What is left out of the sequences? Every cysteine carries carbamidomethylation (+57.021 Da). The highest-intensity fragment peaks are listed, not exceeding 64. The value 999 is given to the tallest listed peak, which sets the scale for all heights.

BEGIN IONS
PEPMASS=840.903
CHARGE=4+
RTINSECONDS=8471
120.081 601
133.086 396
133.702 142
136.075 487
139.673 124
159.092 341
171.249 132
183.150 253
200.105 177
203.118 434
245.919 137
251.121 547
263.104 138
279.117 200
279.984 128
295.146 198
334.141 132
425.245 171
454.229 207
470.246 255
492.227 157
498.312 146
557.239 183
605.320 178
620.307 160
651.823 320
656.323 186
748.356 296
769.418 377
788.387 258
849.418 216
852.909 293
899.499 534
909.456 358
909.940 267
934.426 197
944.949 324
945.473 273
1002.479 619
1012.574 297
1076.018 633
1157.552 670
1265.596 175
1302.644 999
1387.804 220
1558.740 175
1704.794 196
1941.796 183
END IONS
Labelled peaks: 492.227 y4, 605.320 y5 +L, 1302.644 y11, 651.823 y11(2+), 788.387 y13(2+) +CL, 1704.794 y14 +E, 852.909 y14(2+), 909.456 y15(2+) +L, 944.949 y16(2+) +A, 1002.479 y17(2+) +D, 1076.018 y18(2+) +F, 1157.552 y19(2+) +Y, 279.117 b2 +FM, 748.356 b6, 934.426 b7 +W, 1558.740 y13-NH3, 251.121 a2, 263.104 internal FD, 334.141 internal FDA, 470.246 internal PIMQ, 656.323 internal PIMQW, 120.081 imm(F), 136.075 imm(Y), 159.092 imm(W)
Rank 1: FMPIMQWLYFDALECLPEDKEVLTEDK
Confidence: almost certain
Calculated mass: 3359.5804 Da | Explained intensity: 61% | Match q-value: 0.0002 | Taxon: Homo sapiens | Neutral mass: 3359.583 Da | Residues whose order the peaks leave open: F1-M2, P3-Q6, C15-L16, P17-V22, T24-K27

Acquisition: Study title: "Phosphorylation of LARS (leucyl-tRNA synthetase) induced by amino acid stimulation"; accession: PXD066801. The sample analysed here came from Homo sapiens. Sample details: strain: HEK293T; material: cells; genotype: overexpression of FLAG-tagged LARS; extract: anti-FLAG affinity purification, in-gel digest of LARS band. Digestion was done with trypsin. The data come from Orbitrap Eclipse.